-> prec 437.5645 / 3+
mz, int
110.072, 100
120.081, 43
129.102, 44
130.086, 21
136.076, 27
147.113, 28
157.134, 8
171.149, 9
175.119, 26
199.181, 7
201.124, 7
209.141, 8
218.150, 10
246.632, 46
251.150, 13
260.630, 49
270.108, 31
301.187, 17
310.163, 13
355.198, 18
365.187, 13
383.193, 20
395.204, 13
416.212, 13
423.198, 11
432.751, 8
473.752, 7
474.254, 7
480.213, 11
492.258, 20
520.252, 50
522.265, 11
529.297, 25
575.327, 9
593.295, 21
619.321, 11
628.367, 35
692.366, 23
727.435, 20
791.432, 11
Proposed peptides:
  PGDLHVVLDM[+15.9949]AK (99%)
Mods: oxidation on M10; Formula: C57H95N15O18S; Calculated mass: 1309.6700 Da; Precursor error: +1.3 ppm; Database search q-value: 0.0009; Protein: Pre-rRNA-processing protein TSR1 homolog (TSR1, Q2NL82); Residues: 140-151; Protein's organism: Homo sapiens; Measured neutral mass: 1309.672 Da
Peak identities:
H immonium 110.072
y1-H2O 129.102
y1-NH3 130.086
y1 147.113
y2-NH3 201.124
y2 218.150
internal-LH 251.150
b5 2+ 260.630
b3 270.108
y3-CH4SO 301.187
b6 2+ 310.163
a4 355.198
y3 365.187
b4 383.193
y4-CH4SO 416.212
internal-GDLH 423.198
b9 2+ 473.752
b9 2+ 13C 474.254
y4 480.213
a5 492.258
b5 520.252
y5-CH4SO 529.297
y5 593.295
b6 619.321
y6-CH4SO 628.367
y6 692.366
y7-CH4SO 727.435
y7 791.432

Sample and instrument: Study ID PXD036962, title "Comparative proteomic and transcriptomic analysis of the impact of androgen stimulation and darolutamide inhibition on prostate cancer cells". Sample origin: Homo sapiens. The sample: strain: VCaP; material: prostate cancer cell line. Cleavage enzyme: trypsin. MS instrument: Q Exactive Plus | fragmentation: HCD.